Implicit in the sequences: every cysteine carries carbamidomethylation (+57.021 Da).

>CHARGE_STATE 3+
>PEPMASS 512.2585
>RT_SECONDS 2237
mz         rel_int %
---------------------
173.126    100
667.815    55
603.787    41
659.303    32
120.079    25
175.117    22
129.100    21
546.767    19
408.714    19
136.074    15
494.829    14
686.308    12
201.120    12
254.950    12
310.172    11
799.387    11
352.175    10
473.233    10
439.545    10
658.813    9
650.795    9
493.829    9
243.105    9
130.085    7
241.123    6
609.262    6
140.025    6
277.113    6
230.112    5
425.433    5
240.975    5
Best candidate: SLQNFEIGGERER
Confidence in the match: 99%
Modifications: none
Precursor mass error: +0.1 ppm
Cleavages seen: 7 of 12
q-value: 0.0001
Observed mass: 1533.754 Da
Order taken from the database: S1-L2, G8-E12
Identified fragments: 173.126 a2, 667.815 y11++, 603.787 y10++, 659.303 y11-NH3++, 120.079 immonium F, 175.117 y1, 546.767 y9++, 408.714 y7++, 686.308 y6-NH3, 201.120 b2, 799.387 y7-NH3, 352.175 y6++, 473.233 y8++, 658.813 y11-H2O++, 243.105 internal QN, 277.113 internal FE

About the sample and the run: Sample source (organism): Arabidopsis thaliana. The study asks how the Arabidopsis circadian clock keeps a period near 24 h across ambient temperatures, focusing on the clock proteins TOC1 and PRR5 and their temperature-dependent degradation by the E3 ligase LKP2. These proteomics runs compare plants at 12 °C and 28 °C. The proteins were cleaved with trypsin. Setup: Orbitrap Exploris 480, HCD.